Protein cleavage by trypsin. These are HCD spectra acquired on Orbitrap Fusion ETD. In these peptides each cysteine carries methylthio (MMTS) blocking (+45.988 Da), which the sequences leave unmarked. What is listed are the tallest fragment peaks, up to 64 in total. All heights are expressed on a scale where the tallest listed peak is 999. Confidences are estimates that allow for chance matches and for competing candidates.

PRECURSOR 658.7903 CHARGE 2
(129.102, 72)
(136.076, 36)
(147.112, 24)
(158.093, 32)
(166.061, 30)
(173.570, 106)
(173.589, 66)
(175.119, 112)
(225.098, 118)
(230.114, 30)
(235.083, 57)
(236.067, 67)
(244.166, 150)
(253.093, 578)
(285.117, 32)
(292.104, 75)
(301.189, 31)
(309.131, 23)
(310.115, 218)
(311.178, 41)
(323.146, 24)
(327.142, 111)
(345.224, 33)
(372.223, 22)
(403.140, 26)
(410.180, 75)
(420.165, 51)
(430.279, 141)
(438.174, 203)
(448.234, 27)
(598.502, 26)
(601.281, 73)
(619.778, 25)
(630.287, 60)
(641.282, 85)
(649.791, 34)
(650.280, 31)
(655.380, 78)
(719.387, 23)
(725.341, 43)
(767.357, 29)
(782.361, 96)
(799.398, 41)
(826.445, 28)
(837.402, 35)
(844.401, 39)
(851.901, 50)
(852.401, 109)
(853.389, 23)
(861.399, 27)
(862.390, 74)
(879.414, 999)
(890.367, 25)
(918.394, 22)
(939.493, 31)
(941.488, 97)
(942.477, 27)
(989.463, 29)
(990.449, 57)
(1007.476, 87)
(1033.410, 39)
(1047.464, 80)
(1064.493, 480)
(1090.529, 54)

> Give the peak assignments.
175.119 y1
448.234 y3
725.341 y5
782.361 y6
879.414 y7
1007.476 y8
1064.493 y9
601.281 y10 2+
253.093 b2
310.115 b3
438.174 b4
158.093 y1-NH3
861.399 y7-H2O
862.390 y7-NH3
989.463 y8-H2O
990.449 y8-NH3
1047.464 y9-NH3
235.083 b2-H2O
292.104 b3-H2O
420.165 b4-H2O
225.098 a2
410.180 a4
649.791 precursor-H2O 2+
650.280 precursor-NH3 2+
323.146 int. HGQ
136.076 imm. Y

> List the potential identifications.
DHGQPGYNSWR
Reliability: confident, 99%

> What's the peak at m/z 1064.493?
The identity of the m/z 1064.493 peak is y9: the last 9 residues (GQPGYNSWR), charge 1+.

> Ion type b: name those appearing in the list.
b2, b3 and b4.